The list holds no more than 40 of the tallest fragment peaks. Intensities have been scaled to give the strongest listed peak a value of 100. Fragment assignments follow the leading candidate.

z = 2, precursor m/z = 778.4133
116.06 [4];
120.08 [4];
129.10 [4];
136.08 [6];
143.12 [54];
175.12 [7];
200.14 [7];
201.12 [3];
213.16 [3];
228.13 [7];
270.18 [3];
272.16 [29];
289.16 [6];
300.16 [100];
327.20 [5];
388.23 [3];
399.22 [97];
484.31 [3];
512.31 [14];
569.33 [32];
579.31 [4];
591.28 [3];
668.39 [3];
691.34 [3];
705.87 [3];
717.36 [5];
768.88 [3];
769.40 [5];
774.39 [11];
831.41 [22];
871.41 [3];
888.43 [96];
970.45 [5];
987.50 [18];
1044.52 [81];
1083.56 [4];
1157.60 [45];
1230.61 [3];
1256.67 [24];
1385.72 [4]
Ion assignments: 143.12 [a(1)], 175.12 [y(1)], 213.16 [internal VI], 270.18 [internal VIG], 272.16 [a(2)], 289.16 [y(2)], 300.16 [b(2)], 327.20 [internal IGVG], 388.23 [y(3)], 399.22 [b(3)], 484.31 [a(4)], 512.31 [b(4)], 569.33 [b(5)], 579.31 [y(13)^2], 668.39 [b(6)], 717.36 [y(7)], 774.39 [y(8)], 831.41 [y(9)], 871.41 [y(10)-NH3], 888.43 [y(10)], 987.50 [y(11)], 1044.52 [y(12)], 1157.60 [y(13)], 1256.67 [y(14)], 1385.72 [y(15)]
Ranking:
1. [+57.0215]-IEVIGVGGGGSNAVNR, 0.85
2. other, 0.15
Modifications: carbamidomethylation on the N-terminus | Error: +0.4 ppm | Intensity explained: 91% | Stretches of unproven order: G10-A13

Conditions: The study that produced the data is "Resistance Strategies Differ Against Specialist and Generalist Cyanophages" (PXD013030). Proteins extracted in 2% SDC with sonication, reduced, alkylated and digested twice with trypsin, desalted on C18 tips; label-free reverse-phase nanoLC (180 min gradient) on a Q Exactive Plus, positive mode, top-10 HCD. Recorded for this sample: organism: Synechococcus; treatment: cyanophage infection. The digest was prepared with trypsin. Fragment ions were generated by HCD.